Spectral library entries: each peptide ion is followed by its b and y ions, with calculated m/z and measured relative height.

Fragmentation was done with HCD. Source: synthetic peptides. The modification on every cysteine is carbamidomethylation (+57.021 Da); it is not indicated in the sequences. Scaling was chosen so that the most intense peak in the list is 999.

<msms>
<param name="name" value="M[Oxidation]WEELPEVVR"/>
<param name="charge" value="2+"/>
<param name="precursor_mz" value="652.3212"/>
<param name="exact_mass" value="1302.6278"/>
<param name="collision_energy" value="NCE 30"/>
<mzs>175.119 274.187 300.179 334.122 356.721 373.256 463.165 502.298 592.207 599.351 705.291 712.435 841.478 970.520 1030.455 1129.523 1156.600</mzs>
<intensities>77 40 31 434 6 55 282 31 190 986 63 373 628 999 9 7 178</intensities>
<label>"y1+" "y2+" "y5++" "b2+" "y6++" "y3+" "b3+" "y4+" "b4+" "y5+" "b5+" "y6+" "y7+" "y8+" "b8+" "b9+" "y9+"</label>
</msms>

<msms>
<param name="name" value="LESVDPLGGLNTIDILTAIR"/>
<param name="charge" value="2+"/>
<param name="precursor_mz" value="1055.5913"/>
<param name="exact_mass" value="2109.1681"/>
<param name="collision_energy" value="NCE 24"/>
<mzs>175.119 243.134 288.203 330.166 359.240 429.234 460.288 544.261 573.372 641.314 686.456 735.438 754.398 783.964 801.483 811.420 841.478 868.441 891.012 914.567 934.528 981.525 999.049 1015.615 1095.568 1129.658 1196.616 1242.742 1299.763 1309.700 1356.785 1424.727 1469.869 1566.921 1681.948</mzs>
<intensities>170 154 90 152 163 51 206 449 182 54 89 21 181 999 203 108 273 60 35 100 118 102 35 127 26 291 31 84 225 33 454 24 57 462 118</intensities>
<label>"y1+" "b2+" "y2+" "b3+" "y3+" "b4+" "y4+" "b5+" "y5+" "b6+" "y6+" "y14++" "b7+" "y15++" "y7+" "b8+" "y16++" "b9+" "y17++" "y8+" "y18++" "b10+" "y19++" "y9+" "b11+" "y10+" "b12+" "y11+" "y12+" "b13+" "y13+" "b14+" "y14+" "y15+" "y16+"</label>
</msms>

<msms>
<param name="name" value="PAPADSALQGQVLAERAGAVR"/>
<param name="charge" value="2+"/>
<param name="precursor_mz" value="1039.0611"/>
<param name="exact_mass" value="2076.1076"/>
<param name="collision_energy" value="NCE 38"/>
<mzs>169.097 175.119 452.214 473.283 629.384 734.423 813.458 870.971 955.016 990.535 1226.696 1903.003</mzs>
<intensities>285 409 94 169 69 60 999 96 389 104 84 71</intensities>
<label>"b2+" "y1+" "b5+" "y5+" "y6+" "y14++" "y16++" "y17++" "y19++" "y20++" "y12+" "b20+"</label>
</msms>

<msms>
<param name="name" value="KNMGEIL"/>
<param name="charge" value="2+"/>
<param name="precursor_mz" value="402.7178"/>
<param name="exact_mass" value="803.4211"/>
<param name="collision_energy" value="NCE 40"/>
<mzs>132.102 243.145 245.186 374.186 431.207 560.250 673.334</mzs>
<intensities>999 172 79 106 102 289 28</intensities>
<label>"y1+" "b2+" "y2+" "b3+" "b4+" "b5+" "b6+"</label>
</msms>

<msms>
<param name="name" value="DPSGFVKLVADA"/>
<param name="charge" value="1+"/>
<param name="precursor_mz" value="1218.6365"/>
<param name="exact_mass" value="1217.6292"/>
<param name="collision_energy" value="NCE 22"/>
<mzs>504.209 603.277 616.366 715.435 731.372 844.456 919.525 943.525 1006.557 1014.562 1103.609 1129.589</mzs>
<intensities>42 134 107 44 130 295 24 643 84 396 999 423</intensities>
<label>"b5+" "b6+" "y6+" "y7+" "b7+" "b8+" "y9+" "b9+" "y10+" "b10+" "y11+" "b11+"</label>
</msms>